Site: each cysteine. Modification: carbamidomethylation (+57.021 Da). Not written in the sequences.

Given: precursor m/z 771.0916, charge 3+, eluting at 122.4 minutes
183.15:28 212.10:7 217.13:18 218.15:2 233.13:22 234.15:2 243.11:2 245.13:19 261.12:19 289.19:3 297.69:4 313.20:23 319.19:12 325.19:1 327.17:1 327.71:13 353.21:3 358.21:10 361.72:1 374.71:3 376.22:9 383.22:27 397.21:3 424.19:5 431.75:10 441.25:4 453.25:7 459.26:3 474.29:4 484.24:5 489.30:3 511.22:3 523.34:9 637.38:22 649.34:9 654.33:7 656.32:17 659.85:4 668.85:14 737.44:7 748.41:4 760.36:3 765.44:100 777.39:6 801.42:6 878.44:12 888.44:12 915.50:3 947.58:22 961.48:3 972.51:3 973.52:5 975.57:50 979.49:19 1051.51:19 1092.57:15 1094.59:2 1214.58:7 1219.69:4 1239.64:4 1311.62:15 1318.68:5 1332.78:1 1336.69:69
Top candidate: MALSKIAFLPFGYLLEK[Formyl]WR
ID confidence: 30%
Alternatives: something else, 70%
Fragment annotation:
183.15 28 n/a
212.10 7 n/a
217.13 18 n/a
218.15 2 n/a
233.13 22 n/a
234.15 2 n/a
243.11 2 n/a
245.13 19 n/a
261.12 19 n/a
289.19 3 n/a
297.69 4 n/a
313.20 23 n/a
319.19 12 n/a
325.19 1 n/a
327.17 1 n/a
327.71 13 n/a
353.21 3 n/a
358.21 10 b7^2
361.72 1 n/a
374.71 3 n/a
376.22 9 n/a
383.22 27 n/a
397.21 3 n/a
424.19 5 n/a
431.75 10 b8^2
441.25 4 n/a
453.25 7 n/a
459.26 3 n/a
474.29 4 n/a
484.24 5 n/a
489.30 3 n/a
511.22 3 n/a
523.34 9 n/a
637.38 22 n/a
649.34 9 n/a
654.33 7 n/a
656.32 17 n/a
659.85 4 y10-18^2
668.85 14 y10^2
737.44 7 n/a
748.41 4 n/a
760.36 3 n/a
765.44 100 n/a
777.39 6 n/a
801.42 6 n/a
878.44 12 n/a
888.44 12 n/a
915.50 3 n/a
947.58 22 a9
961.48 3 n/a
972.51 3 n/a
973.52 5 n/a
975.57 50 b9
979.49 19 n/a
1051.51 19 n/a
1092.57 15 y8
1094.59 2 n/a
1214.58 7 n/a
1219.69 4 b11
1239.64 4 y9
1311.62 15 n/a
1318.68 5 y10-18
1332.78 1 n/a
1336.69 69 y10

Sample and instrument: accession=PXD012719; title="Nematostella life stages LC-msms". Organism of origin: Nematostella vectensis. For digestion, trypsin was used. Recorded with HCD fragmentation (instrument: Q Exactive).